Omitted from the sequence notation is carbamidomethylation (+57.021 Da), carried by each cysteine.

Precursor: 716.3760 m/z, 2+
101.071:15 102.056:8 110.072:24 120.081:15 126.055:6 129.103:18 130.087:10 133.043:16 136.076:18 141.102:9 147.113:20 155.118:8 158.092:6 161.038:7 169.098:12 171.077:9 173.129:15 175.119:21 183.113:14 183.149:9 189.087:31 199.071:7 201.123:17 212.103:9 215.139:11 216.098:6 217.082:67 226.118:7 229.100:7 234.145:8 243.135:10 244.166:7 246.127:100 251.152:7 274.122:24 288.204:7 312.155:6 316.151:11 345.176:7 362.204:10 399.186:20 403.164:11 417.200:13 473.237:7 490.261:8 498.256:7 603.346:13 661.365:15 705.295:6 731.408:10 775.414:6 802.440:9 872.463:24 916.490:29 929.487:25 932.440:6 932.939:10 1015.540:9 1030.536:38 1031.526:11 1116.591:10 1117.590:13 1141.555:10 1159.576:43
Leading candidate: SEVTVNAQLQQSK
Certainty: confident, 99%
Modifications: none; Elemental formula: C59H102N18O23; Precursor error: +0.6 ppm; Cleavages seen: 11 of 12; Observed mass: 1430.737 Da
Matched peaks:
217.082  b2
189.087  a2
916.490  y8
399.186  b4-H2O
147.113  y1
129.103  y1-H2O
101.071  imm. Q
603.346  y5
1117.590  y10 isotope
417.200  b4
316.151  b3
731.408  y6
1116.591  y10
362.204  y3
130.087  y1-NH3
1015.540  y9
802.440  y7
102.056  imm. E
490.261  y4
234.145  y2
199.071  b2-H2O
345.176  y3-NH3
498.256  b5-H2O
473.237  y4-NH3
Probable second peptide in the scan: CIETGPNPEFIR, charge 2, m/z 716.85; its peaks: y1 175.119, b2 274.122, y2 288.204, b3 403.164, y5 661.365, y6 775.414, y7 872.463, y8 929.487, y9 1030.536, y10 1159.576

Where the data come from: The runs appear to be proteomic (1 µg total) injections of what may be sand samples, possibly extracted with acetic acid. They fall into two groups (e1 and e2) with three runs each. The peptides come from proteins digested with trypsin. Fragmentation method: HCD.